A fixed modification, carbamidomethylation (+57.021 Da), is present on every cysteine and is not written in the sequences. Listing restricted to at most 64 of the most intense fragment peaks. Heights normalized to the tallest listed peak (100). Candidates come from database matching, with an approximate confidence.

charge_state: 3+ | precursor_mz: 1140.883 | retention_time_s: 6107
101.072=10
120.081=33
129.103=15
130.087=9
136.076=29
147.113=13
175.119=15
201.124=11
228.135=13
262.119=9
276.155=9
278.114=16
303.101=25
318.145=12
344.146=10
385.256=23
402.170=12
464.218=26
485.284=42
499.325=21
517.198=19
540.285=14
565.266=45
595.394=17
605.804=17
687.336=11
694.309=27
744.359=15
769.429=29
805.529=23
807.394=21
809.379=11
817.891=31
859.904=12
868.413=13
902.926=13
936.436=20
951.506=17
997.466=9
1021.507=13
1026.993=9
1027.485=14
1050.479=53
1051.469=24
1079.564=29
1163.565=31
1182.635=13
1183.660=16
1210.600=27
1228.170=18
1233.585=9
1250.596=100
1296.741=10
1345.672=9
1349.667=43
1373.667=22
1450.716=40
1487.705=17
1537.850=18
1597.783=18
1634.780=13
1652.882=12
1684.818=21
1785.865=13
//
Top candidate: INTRPPNSAQMYNFTSFTVSLNELETGMEK picked at isotope +1
Certainty: probable, 90%
Mods: none
Calculated mass: 3418.6173 Da
Intensity explained: 73%
Cleavages seen: 22 of 29
Protein match: Oxysterol-binding protein-related protein 2 (OSBPL2, Q9H1P3)
Location: 366-395
Fragment matches:
1250.60 → y11
1050.48 → y9
565.27 → y5
1349.67 → y12
485.28 → b4
1450.72 → y13
120.08 → immonium F
817.89 → b14^2
1163.57 → y10
1079.56 → b10
136.08 → immonium Y
1210.60 → b11
694.31 → y6
464.22 → y4
1373.67 → b12
807.39 → y7
1684.82 → y15
936.44 → y8
1597.78 → y14
951.51 → b9
605.80 → b11^2
1487.71 → b13
278.11 → YN internal
129.10 → y1-H2O
744.36 → b13^2
1027.49 → b18-NH3^2
540.29 → b10^2
1785.87 → y16
1634.78 → b14
147.11 → y1
868.41 → b15^2
228.14 → b2
902.93 → b16-H2O^2
859.90 → b15-NH3^2
687.34 → b12^2
201.12 → TV internal
809.38 → b14-NH3^2
101.07 → immonium Q
276.16 → y2
262.12 → NF internal
1345.67 → a12
130.09 → y1-NH3
1026.99 → b18-H2O^2

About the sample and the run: Sample source (organism): Homo sapiens. The sample: material: bladder tissue; method: LC-MS/MS, Q Exactive HF. The protease here was trypsin. Fragmentation: HCD.